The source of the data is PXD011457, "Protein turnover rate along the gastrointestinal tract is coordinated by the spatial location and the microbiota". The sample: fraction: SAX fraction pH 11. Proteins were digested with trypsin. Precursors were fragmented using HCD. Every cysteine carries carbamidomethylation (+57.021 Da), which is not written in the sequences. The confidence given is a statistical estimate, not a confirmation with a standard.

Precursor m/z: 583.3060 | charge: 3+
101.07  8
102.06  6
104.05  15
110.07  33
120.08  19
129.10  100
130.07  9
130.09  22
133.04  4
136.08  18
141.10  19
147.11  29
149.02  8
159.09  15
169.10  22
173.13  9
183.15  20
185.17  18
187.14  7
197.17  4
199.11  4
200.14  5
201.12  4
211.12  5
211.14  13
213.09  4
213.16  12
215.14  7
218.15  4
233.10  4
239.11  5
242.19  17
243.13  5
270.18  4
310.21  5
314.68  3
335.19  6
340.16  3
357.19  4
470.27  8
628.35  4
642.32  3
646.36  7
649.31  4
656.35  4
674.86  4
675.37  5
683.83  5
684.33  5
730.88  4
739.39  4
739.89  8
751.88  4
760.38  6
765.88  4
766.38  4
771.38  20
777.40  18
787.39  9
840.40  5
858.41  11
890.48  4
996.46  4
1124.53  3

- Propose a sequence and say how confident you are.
  ARELWDSIMTRGNAK [90%]

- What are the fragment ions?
  147.11: y1+ | 218.15: y2+ | 646.36: y6+ | 777.40: y7+ | 890.48: y8+ | 357.19: b3+ | 470.27: b4+ | 656.35: b5+ | 771.38: b6+ | 858.41: b7+ | 765.88: b13++ | 129.10: y1-H2O+ | 130.09: y1-NH3+ | 200.14: y2-H2O+ | 201.12: y2-NH3+ | 628.35: y6-H2O+ | 314.68: y6-H2O++ | 760.38: y7-NH3+ | 751.88: y13-H2O++ | 211.12: b2-NH3+ | 340.16: b3-NH3+ | 840.40: b7-H2O+ | 102.06: Imm-E | 104.05: Imm-M | 159.09: Imm-W | 766.38: b13++ isotope

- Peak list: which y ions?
  y1, y2, y6, y7 and y8.